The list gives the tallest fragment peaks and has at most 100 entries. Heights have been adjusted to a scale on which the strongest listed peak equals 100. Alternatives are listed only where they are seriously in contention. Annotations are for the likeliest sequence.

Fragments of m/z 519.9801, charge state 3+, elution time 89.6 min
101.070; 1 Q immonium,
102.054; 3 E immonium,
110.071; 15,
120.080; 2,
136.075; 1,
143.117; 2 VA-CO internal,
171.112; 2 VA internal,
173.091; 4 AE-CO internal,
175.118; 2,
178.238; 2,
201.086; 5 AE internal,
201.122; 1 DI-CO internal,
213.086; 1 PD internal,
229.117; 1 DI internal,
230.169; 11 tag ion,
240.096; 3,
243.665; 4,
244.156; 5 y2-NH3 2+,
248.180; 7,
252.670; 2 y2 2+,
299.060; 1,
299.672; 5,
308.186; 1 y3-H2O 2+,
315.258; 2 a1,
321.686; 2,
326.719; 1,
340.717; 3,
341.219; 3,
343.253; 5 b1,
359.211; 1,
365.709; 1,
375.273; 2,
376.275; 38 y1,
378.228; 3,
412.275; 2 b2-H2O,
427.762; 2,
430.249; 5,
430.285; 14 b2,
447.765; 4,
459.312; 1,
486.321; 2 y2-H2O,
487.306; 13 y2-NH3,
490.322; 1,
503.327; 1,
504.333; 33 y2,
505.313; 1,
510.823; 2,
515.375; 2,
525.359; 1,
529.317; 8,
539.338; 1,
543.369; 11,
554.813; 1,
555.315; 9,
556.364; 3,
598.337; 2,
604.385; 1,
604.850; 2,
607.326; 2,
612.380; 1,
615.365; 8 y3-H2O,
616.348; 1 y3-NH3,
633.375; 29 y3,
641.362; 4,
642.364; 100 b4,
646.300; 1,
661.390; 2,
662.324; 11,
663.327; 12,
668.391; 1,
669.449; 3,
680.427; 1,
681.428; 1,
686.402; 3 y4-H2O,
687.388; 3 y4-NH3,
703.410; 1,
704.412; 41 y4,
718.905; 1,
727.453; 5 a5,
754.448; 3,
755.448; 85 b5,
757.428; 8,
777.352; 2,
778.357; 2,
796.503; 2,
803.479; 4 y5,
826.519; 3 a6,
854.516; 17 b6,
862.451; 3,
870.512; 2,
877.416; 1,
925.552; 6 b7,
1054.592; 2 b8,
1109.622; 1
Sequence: (tmt)-LSPDIVAEQK(tmt)
Assignment confidence: 99%
Close rivals: none in contention
PTMs: a TMT 6/10/11-plex tag on the N-terminus and a TMT 6/10/11-plex tag on K10 | Formula: C64[13C]8H122N14[15N]2O21 | Monoisotopic mass: 1556.9180 Da | Precursor mass error: +0.3 ppm | Bond coverage: 8 of 9 | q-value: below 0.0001 | Source protein: NAD(P)H dehydrogenase [quinone] 1 (NQO1, A0ABI7WB18) | Measured neutral mass: 1556.918 Da | Order taken from the database: P3-D4

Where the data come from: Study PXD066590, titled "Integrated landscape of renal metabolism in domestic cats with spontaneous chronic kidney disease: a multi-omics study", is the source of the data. The sample originates from Felis catus. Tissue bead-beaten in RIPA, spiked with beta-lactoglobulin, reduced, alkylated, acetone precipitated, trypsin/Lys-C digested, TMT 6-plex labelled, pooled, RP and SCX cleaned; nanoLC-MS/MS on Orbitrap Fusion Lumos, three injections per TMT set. Digestion enzyme: trypsin. Instrument: Orbitrap Fusion Lumos.